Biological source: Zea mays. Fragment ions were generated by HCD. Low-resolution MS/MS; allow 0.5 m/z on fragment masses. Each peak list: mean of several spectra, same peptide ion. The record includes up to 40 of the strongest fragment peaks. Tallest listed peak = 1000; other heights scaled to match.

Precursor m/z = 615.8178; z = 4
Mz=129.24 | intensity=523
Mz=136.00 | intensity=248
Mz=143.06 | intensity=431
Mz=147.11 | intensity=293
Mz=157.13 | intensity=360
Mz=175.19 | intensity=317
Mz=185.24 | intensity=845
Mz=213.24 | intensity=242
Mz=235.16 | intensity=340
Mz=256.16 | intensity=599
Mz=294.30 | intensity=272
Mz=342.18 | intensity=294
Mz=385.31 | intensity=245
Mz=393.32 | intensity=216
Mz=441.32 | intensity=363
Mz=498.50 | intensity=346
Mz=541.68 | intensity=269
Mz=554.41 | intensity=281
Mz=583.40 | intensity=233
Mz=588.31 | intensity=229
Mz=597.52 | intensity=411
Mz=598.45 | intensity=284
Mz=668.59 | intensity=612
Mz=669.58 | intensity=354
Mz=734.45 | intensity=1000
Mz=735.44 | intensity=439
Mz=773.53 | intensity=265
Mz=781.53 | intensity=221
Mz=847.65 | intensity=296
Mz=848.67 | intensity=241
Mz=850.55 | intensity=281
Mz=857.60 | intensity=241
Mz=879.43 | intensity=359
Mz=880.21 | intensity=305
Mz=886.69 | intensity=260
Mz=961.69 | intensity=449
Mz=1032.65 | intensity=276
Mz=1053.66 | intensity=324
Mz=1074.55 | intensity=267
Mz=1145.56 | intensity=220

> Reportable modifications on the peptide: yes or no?
Yes, carbamidomethylation on C7.

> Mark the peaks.
147.11 y1, 294.30 y2, 393.32 y3, 734.45 y6, 847.65 y7, 961.69 y8, 1032.65 y9, 554.41 y15+++, 879.43 y16++, 1053.66 y19++, 773.53 y21+++, 143.06 b2, 256.16 b3, 129.24 y1-H2O, 735.44 y6 iso1

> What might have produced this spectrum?
AALVTSC(cam)PHVSSFAANLGFHVFK (0.99)

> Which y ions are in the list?
y1, y2, y3, y6, y7, y8, y9, y15, y16, y19 and y21.